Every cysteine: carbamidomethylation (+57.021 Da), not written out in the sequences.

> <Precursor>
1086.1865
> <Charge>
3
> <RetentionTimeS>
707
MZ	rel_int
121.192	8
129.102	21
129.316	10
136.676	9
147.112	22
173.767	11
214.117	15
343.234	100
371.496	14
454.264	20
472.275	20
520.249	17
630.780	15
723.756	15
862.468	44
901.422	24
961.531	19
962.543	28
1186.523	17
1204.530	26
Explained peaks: 147.112 y_1 +K, 343.234 y_3 +PV, 472.275 y_4 +E, 862.468 y_7 +NYI, 961.531 y_8 +V, 901.422 b_9, 1204.530 b_12 +SSE, 129.102 y_1-H2O, 454.264 y_4-H2O, 1186.523 b_12-H2O, 214.117 internal VN
Proposed sequence: KPTTDEGTASSEVNATEEM[+15.9949]STLVNYIEPVK, 60%

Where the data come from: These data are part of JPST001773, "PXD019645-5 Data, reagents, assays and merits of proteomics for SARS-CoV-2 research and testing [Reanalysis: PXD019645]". Digestion protease: trypsin. Instrument used: Orbitrap Fusion Lumos.